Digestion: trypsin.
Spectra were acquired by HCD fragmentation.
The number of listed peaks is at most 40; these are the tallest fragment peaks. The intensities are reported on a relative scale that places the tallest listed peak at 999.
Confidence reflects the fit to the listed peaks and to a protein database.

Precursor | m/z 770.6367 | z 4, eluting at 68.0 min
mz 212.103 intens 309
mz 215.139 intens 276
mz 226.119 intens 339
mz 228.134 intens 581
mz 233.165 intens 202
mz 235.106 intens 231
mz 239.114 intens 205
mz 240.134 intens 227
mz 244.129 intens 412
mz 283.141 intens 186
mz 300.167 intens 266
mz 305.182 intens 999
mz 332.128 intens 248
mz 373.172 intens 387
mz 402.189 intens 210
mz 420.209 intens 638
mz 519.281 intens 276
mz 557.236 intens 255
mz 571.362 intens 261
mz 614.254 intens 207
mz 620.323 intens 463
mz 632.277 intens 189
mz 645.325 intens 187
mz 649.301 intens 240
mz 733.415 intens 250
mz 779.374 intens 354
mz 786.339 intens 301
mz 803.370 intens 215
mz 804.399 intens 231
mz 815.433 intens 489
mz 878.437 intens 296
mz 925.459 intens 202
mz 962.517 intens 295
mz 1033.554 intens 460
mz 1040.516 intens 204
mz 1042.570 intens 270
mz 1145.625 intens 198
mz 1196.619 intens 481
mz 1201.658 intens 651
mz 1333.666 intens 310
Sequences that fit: no confident match
Neutral mass: 3078.518 Da